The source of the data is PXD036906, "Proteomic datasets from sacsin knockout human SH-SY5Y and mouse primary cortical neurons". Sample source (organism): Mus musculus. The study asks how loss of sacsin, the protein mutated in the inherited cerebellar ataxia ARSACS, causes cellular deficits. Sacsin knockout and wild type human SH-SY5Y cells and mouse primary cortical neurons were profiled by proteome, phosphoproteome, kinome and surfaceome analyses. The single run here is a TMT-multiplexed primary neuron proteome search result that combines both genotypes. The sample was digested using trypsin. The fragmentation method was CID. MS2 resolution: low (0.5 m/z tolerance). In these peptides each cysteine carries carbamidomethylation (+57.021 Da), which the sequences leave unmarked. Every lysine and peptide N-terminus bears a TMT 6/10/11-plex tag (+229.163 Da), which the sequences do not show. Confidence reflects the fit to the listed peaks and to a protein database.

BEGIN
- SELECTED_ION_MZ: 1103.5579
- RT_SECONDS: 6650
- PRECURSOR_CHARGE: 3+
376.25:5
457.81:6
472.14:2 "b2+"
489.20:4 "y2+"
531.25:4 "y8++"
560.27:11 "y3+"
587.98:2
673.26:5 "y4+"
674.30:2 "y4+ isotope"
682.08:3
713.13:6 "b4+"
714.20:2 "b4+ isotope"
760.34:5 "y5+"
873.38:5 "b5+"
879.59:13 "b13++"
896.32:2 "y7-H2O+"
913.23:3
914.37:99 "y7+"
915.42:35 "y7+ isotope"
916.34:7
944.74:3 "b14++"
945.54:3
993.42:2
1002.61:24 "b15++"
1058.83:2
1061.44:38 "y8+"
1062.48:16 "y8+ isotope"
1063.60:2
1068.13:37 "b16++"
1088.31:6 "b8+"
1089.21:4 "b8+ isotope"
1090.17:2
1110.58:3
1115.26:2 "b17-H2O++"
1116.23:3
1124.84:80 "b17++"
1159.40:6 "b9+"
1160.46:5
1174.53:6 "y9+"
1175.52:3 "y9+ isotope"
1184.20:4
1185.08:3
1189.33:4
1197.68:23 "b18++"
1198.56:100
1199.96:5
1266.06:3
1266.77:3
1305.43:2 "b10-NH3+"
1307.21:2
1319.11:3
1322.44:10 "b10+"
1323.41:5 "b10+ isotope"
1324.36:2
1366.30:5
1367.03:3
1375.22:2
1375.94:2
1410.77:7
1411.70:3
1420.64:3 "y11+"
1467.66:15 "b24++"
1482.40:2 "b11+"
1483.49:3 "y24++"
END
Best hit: IEQLCSGAAYCQFMDMLFPGSIALK, 99%
PTMs: only the fixed ones; Mass error: -0.0 ppm; Bonds covered: 19 of 24; Source protein: Microtubule-associated protein RP/EB family member 1 (Mapre1, Q61166); Position in protein: 35-59; Stretches of unproven order: Q3-L4, S6-A8, Q12-F13, P19-G20